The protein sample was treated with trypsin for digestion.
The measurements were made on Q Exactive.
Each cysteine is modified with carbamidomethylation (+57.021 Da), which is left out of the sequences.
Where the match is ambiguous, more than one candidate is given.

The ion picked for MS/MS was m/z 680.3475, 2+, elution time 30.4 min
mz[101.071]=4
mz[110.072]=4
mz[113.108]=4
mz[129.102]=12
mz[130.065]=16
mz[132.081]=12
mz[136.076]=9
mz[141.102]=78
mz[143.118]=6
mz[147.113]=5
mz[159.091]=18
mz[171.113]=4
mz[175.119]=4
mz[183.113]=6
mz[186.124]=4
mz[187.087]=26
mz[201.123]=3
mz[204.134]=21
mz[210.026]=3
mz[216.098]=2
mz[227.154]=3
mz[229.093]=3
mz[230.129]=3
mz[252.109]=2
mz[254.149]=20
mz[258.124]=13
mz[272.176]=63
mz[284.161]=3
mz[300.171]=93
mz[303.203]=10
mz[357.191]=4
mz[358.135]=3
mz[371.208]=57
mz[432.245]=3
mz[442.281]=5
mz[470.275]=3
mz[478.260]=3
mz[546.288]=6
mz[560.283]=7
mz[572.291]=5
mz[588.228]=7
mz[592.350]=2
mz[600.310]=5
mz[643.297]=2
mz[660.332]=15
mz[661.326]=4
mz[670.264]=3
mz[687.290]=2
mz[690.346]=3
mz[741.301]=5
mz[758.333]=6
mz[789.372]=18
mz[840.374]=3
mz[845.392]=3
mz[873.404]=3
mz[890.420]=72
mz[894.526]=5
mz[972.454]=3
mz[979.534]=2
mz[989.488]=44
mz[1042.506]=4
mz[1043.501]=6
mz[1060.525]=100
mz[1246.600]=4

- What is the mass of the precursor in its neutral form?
  1358.680 Da, i.e. (m/z − 1.00728) × 2.

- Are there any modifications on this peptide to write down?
  No, none.

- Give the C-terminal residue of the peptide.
  Lysine, written K.

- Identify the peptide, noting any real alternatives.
  LWAVTENNEVGK
Confidence: near certain

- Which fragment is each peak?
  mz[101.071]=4 [?]
mz[110.072]=4 [?]
mz[113.108]=4 [?]
mz[129.102]=12 [y1-H2O+]
mz[130.065]=16 [?]
mz[132.081]=12 [?]
mz[136.076]=9 [?]
mz[141.102]=78 [?]
mz[143.118]=6 [internal AV-CO]
mz[147.113]=5 [y1+]
mz[159.091]=18 [immonium W]
mz[171.113]=4 [internal AV]
mz[175.119]=4 [?]
mz[183.113]=6 [internal VT-H2O]
mz[186.124]=4 [y2-H2O+]
mz[187.087]=26 [?]
mz[201.123]=3 [internal VT]
mz[204.134]=21 [y2+]
mz[210.026]=3 [?]
mz[216.098]=2 [?]
mz[227.154]=3 [?]
mz[229.093]=3 [internal NN]
mz[230.129]=3 [internal WA-CO]
mz[252.109]=2 [?]
mz[254.149]=20 [?]
mz[258.124]=13 [internal WA]
mz[272.176]=63 [a2+]
mz[284.161]=3 [?]
mz[300.171]=93 [b2+]
mz[303.203]=10 [y3+]
mz[357.191]=4 [internal WAV]
mz[358.135]=3 [internal ENN]
mz[371.208]=57 [b3+]
mz[432.245]=3 [y4+]
mz[442.281]=5 [a4+]
mz[470.275]=3 [b4+]
mz[478.260]=3 [?]
mz[546.288]=6 [y5+]
mz[560.283]=7 [?]
mz[572.291]=5 [?]
mz[588.228]=7 [?]
mz[592.350]=2 [?]
mz[600.310]=5 [?]
mz[643.297]=2 [y6-NH3+]
mz[660.332]=15 [y6+]
mz[661.326]=4 [?]
mz[670.264]=3 [?]
mz[687.290]=2 [?]
mz[690.346]=3 [?]
mz[741.301]=5 [?]
mz[758.333]=6 [?]
mz[789.372]=18 [y7+]
mz[840.374]=3 [?]
mz[845.392]=3 [?]
mz[873.404]=3 [?]
mz[890.420]=72 [y8+]
mz[894.526]=5 [?]
mz[972.454]=3 [y9-NH3+]
mz[979.534]=2 [?]
mz[989.488]=44 [y9+]
mz[1042.506]=4 [y10-H2O+]
mz[1043.501]=6 [y10-NH3+]
mz[1060.525]=100 [y10+]
mz[1246.600]=4 [y11+]

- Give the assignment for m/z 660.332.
  m/z 660.332 is due to y6+, that is, the last 6 residues (NNEVGK), charge 1+.